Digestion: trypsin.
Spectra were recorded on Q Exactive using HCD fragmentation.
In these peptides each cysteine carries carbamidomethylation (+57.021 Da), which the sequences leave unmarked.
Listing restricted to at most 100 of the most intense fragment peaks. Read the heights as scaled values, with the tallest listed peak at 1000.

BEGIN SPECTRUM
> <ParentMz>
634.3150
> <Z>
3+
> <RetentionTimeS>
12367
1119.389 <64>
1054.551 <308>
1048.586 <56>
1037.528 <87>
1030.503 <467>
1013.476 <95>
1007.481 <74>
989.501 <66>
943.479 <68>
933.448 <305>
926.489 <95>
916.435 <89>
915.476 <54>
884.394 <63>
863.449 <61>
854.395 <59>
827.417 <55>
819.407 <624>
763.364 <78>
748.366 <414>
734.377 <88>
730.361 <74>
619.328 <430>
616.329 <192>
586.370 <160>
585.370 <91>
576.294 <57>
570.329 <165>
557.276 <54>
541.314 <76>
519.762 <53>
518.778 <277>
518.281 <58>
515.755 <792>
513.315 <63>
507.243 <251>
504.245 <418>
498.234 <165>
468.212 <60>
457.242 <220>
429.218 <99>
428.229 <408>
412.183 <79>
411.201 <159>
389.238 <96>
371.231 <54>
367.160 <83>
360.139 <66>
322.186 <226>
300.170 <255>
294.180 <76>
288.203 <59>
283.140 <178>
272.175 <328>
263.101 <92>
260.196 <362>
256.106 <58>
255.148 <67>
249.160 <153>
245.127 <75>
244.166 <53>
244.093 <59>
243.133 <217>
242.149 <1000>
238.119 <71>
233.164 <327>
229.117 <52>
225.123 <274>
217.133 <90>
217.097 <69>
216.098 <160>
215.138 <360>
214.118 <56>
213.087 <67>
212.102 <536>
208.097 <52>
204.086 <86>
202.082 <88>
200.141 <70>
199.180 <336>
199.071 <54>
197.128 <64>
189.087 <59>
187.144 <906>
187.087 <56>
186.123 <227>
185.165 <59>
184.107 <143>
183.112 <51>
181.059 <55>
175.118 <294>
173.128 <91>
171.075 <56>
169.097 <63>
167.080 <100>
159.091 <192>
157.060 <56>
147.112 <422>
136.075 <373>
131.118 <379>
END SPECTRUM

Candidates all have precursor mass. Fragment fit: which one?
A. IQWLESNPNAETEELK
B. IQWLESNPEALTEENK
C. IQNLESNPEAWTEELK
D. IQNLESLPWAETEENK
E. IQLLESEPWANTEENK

IQWLESNPNAETEELK, listed as A. Per candidate, the matched b and y ions number 13 for A, 7 for B, 6 for C, 2 for D and 2 for E.

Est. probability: 99%
Peak assignments: 147.112 [y_1]; 159.091 [imm W]; 225.123 [b_2-17]; 242.149 [b_2]; 260.196 [y_2]; 283.140 [PNA internal]; 360.139 [ETE internal]; 371.231 [y_3-18]; 389.238 [y_3]; 411.201 [b_3-17]; 412.183 [PNAE internal]; 428.229 [b_3]; 507.243 [y_9-17^2]; 513.315 [a_4]; 515.755 [y_9^2]; 518.281 [y_4]; 541.314 [b_4]; 619.328 [y_5]; 730.361 [y_6-18]; 748.366 [y_6]; 819.407 [y_7]; 854.395 [b_7-17]; 933.448 [y_8]; 1013.476 [y_9-17]; 1030.503 [y_9]